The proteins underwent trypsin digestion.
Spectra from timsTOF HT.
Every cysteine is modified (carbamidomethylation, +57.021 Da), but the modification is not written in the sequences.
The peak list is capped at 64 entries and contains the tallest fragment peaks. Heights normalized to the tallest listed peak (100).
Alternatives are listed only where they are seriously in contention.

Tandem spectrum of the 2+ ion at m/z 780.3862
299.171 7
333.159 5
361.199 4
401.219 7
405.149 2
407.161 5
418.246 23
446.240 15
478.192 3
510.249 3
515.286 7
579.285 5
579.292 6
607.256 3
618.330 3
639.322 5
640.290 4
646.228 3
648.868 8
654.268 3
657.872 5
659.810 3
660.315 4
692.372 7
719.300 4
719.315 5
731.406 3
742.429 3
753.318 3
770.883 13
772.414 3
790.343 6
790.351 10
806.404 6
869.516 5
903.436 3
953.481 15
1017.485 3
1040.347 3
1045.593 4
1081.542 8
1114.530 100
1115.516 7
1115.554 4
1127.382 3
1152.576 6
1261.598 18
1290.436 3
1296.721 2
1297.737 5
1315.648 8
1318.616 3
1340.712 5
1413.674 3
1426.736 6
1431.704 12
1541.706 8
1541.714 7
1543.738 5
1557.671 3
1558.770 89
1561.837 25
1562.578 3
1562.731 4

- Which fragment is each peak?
  b4: 299.171
y2: 361.199
a5: 418.246
b5: 446.240
b7-H2O: 639.322
y11++: 659.810
y11++ isotope: 660.315
y5: 719.315
y6: 790.351
y7: 903.436
y8: 1017.485
y9: 1114.530
y10: 1261.598
y11: 1318.616
y12-H2O: 1413.674
y12: 1431.704

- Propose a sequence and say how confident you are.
  1. GALGFPNLADNEWR | 99%

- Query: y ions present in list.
  y2, y5, y6, y7, y8, y9, y10, y11 and y12.

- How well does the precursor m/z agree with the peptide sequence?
  The calculated m/z is 780.3837, so the error is +3.2 ppm.